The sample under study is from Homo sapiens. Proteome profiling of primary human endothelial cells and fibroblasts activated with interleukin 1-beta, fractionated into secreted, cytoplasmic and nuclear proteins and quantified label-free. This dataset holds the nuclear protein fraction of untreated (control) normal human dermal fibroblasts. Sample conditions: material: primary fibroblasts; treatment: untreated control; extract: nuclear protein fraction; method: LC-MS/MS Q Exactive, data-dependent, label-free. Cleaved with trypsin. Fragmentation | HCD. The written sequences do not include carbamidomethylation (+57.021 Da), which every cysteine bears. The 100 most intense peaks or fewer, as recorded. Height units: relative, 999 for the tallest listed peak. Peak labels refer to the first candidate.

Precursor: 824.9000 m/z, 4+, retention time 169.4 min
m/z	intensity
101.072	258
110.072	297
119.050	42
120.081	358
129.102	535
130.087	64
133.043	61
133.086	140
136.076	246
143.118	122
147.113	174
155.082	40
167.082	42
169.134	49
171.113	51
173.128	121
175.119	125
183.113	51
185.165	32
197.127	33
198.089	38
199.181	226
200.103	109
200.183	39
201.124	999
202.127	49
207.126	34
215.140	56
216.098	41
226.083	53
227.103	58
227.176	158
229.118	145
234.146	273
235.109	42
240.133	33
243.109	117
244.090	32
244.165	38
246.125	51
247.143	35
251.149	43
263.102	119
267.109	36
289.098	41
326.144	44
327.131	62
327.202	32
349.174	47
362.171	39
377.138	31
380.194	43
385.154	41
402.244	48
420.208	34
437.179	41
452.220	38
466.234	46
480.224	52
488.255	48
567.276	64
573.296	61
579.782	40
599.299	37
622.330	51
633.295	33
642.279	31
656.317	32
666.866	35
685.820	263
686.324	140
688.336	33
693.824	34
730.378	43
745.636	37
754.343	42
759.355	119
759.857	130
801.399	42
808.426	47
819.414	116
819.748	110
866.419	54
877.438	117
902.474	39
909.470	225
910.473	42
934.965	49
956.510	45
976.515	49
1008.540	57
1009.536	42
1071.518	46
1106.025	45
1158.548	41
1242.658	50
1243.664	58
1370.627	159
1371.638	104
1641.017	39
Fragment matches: y1 147.113 | y2 234.146 | y3 349.174 | y4 420.208 | y5 567.276 | y7 808.426 | y8 909.470 | y9 1008.540 | y10++ 573.296 | y11 1242.658 | y20++ 1106.025 | y23+++ 866.419 | b2 229.118 | y1-H2O 129.102 | y1-NH3 130.087 | a2 201.124 | internal SAG-H2O 198.089 | internal SAG 216.098 | internal AGC 289.098 | internal EHL 380.194 | immonium Q 101.072 | immonium H 110.072 | immonium F 120.081 | immonium C(cam) 133.043 | a2 iso1 202.127 | y8 iso1 910.473 | y9 iso1 1009.536 | y11 iso1 1243.664
Sequence: DIQNTQCLLN[Deamidated]VEHLSAGCPHVTLQFADSK
Estimated confidence: 50%
Lower-ranked matches: DIQNTQCLLNVEHLSAGCPHVTLQFADSK isolated at M+1, probability 20%; DIQN[Deamidated]TQCLLNVEHLSAGCPHVTLQFADSK, probability 5%; DIQNTQ[Deamidated]CLLNVEHLSAGCPHVTLQFADSK, probability 5%
Protein: Staphylococcal nuclease domain-containing protein 1 (SND1, Q7KZF4); Protein's organism: Homo sapiens; Precursor neutral mass: 3295.571 Da